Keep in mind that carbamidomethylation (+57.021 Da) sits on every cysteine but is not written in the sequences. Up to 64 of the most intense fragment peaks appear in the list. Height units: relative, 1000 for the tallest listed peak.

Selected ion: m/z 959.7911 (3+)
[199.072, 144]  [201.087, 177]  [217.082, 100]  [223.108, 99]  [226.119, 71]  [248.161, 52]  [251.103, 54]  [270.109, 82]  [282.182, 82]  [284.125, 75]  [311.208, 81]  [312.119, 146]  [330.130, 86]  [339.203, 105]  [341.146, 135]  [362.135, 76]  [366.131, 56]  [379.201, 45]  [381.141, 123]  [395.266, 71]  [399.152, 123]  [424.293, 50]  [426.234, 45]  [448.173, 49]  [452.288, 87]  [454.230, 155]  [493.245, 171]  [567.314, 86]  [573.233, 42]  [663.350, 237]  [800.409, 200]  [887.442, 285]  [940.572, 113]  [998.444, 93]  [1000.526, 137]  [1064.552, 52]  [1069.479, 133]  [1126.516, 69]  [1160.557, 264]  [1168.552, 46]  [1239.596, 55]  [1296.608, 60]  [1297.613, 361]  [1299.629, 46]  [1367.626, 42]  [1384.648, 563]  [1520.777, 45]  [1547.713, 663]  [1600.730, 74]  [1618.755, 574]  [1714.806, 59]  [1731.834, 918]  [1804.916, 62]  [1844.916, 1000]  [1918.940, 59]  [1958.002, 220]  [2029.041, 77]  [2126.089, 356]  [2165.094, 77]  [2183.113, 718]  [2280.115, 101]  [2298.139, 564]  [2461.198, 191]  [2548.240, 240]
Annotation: 248.16 y2; 379.20 y3; 493.25 y4; 663.35 y6; 800.41 y7; 887.44 y8; 1000.53 y9; 1160.56 y10; 1297.61 y11; 1384.65 y12; 1547.71 y13; 1618.76 y14; 1731.83 y15; 1844.92 y16; 1958.00 y17; 2029.04 y18; 2126.09 y19; 2183.11 y20; 2298.14 y21; 2461.20 y22; 2548.24 y23; 201.09 b2; 330.13 b3; 1367.63 y12-NH3; 1600.73 y14-H2O; 1714.81 y15-NH3; 2165.09 y20-H2O; 2280.12 y21-H2O; 312.12 b3-H2O; 399.15 b4-H2O; 199.07 internal-ES-H2O; 217.08 internal-ES; 223.11 internal-SY-CO; 226.12 internal-GPA; 251.10 internal-SY; 270.11 internal-DGP; 282.18 internal-PAI; 339.20 internal-GPAI; 341.15 internal-DGPA; 366.13 internal-SYD; 395.27 internal-PAII
Interpretation: EAESYDGPAIIIAYSHCISHGINMTK
Posterior probability: 0.99
Modifications: only the fixed ones
Theoretical neutral mass: 2876.3473 Da
Error: +1.4 ppm
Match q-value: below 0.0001
Observed mass: 2876.351 Da

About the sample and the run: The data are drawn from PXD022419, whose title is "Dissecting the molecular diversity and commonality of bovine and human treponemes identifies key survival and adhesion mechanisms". Sample details: organism: Treponema phagedenis; material: cell pellet. Proteins were digested with trypsin. Mass spectrometer used: Q Exactive.